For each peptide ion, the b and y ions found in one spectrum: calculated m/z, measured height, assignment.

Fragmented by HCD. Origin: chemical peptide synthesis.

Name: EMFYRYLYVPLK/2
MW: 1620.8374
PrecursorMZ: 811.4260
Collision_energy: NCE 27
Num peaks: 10
147.113 200 y1
260.197 40 y2
357.250 999 y3
456.318 80 y4
583.771 40 b8 2+
746.905 40 y11 2+
1003.471 80 b7
1166.534 160 b8
1265.602 799 b9
1475.739 80 b11

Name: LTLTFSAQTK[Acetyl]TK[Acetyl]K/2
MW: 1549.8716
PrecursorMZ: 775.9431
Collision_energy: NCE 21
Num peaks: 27
147.113 110 y1
215.139 150 b2
317.218 90 y2
328.223 40 b3
418.266 280 y3
429.271 270 b4
488.277 10 y8 2+
561.811 100 y9 2+
576.339 130 b5
588.372 160 y4
612.335 270 y10 2+
663.371 80 b6
668.877 589 y11 2+
689.419 310 y5
719.401 90 y12 2+
734.408 70 b7
817.478 390 y6
862.467 80 b8
888.515 480 y7
963.515 40 b9
975.547 999 y8
1122.615 679 y9
1133.620 80 b10
1223.663 450 y10
1234.668 30 b11
1336.747 140 y11
1404.773 50 b12

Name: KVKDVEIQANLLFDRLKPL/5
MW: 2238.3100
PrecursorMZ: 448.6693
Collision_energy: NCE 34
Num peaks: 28
132.102 50 y1
228.171 30 b2
229.155 999 y2
285.684 10 b5 2+
296.848 10 y7 3+
313.721 40 y5 2+
314.187 20 b8 3+
350.205 70 b6 2+
356.266 10 b3
357.250 20 y3
371.235 50 y6 2+
406.747 250 b7 2+
444.769 809 y7 2+
470.777 140 b8 2+
501.311 300 y8 2+
506.295 90 b9 2+
557.853 80 y9 2+
563.317 60 b10 2+
570.361 40 b5
614.874 10 y10 2+
626.435 20 y5
699.404 130 b6
741.462 40 y6
812.488 60 b7
888.530 100 y7
1001.614 30 y8
1011.583 30 b9
1054.615 10 b18 2+

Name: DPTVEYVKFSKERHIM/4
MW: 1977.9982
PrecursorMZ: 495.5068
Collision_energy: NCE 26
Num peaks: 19
150.058 391 y1
213.087 261 b2
229.120 76 y5 3+
263.142 98 y2
314.135 76 b3
425.573 43 y10 3+
479.927 109 y11 3+
522.941 282 y12 3+
524.274 98 y8 2+
555.964 445 y13 3+
556.302 337 y4
588.321 282 y9 2+
589.647 999 y14 3+
610.656 98 b15 3+
621.998 217 y15 3+
637.856 65 y10 2+
719.387 185 y11 2+
783.909 478 y12 2+
833.443 54 y13 2+

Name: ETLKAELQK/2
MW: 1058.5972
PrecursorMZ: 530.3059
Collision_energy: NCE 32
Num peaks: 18
147.113 999 y1
231.098 320 b2
275.171 210 y2
344.182 30 b3
358.719 180 y6 2+
388.255 240 y3
415.261 340 y7 2+
465.785 380 y8 2+
472.277 30 b4
517.298 180 y4
543.314 90 b5
588.335 949 y5
672.356 200 b6
716.430 649 y6
785.440 210 b7
829.514 380 y7
913.499 120 b8
930.562 40 y8

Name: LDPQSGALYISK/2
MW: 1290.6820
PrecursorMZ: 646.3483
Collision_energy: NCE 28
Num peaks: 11
147.113 10 y1
229.118 30 b2
234.145 40 y2
347.229 20 y3
510.292 20 y4
532.293 999 y10 2+
589.806 30 y11 2+
751.435 40 y7
838.467 140 y8
966.525 30 y9
1063.578 60 y10

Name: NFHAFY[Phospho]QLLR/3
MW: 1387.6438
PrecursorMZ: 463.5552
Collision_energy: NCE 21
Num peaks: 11
175.119 250 y1
288.203 779 y2
401.287 999 y3
430.660 270 b6 2+
494.689 140 b7 2+
529.346 400 y4
564.273 310 y8 2+
617.283 290 b5
637.808 460 y9 2+
860.313 80 b6
988.371 240 b7

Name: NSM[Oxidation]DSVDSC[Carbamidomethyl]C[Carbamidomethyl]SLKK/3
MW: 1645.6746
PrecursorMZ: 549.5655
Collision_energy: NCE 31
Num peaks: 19
147.113 511 y1
202.082 111 b2
275.208 178 y2
388.292 44 y3
398.196 89 y6 2+
441.712 377 y7 2+
475.324 222 y4
499.226 466 y8 2+
548.760 311 y9 2+
592.276 621 y10 2+
635.354 400 y5
649.789 999 y11 2+
723.307 400 y12 2+
766.823 333 y13 2+
795.385 200 y6
882.417 444 y7
997.444 688 y8
1096.513 89 y9
1183.545 67 y10

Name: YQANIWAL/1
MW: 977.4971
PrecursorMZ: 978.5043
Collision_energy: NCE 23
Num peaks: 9
292.129 100 b2
363.166 30 b3
389.218 70 y3
477.209 220 b4
590.293 999 b5
616.345 40 y5
687.382 50 y6
776.373 659 b6
847.410 659 b7

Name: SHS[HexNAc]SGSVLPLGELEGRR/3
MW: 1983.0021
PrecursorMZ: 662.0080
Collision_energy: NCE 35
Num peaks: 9
175.119 200 y1
194.624 40 y3 2+
225.098 999 b2
513.788 230 y9 2+
570.330 120 y10 2+
663.380 50 y12 2+
691.891 120 y13 2+
735.407 490 y14 2+
1026.569 160 y9

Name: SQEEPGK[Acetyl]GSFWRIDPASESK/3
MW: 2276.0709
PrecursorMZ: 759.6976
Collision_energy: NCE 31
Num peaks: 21
147.113 90 y1
216.098 509 b2
234.145 170 y2
345.140 230 b3
363.187 30 y3
450.219 90 y4
474.183 60 b4
618.309 559 y6
711.854 30 y12 2+
733.336 10 y7
740.365 120 y13 2+
825.418 40 y14 2+
853.928 100 y15 2+
902.455 999 y16 2+
957.953 100 b17 2+
966.976 70 y17 2+
1022.474 60 b18 2+
1031.497 170 y18 2+
1188.601 40 y10
1422.701 10 y12
1479.723 50 y13

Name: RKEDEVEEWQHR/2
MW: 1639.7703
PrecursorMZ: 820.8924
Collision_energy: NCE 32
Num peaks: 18
175.119 999 y1
312.178 143 y2
414.246 285 b3
529.273 999 b4
626.316 428 y4
733.837 143 b11 2+
742.842 285 y11 2+
755.358 285 y5
757.384 285 b6
886.427 285 b7
1015.469 285 b8
1112.512 856 y8
1201.548 143 b9
1227.539 285 y9
1329.607 143 b10
1356.582 285 y10
1466.666 428 b11
1484.676 285 y11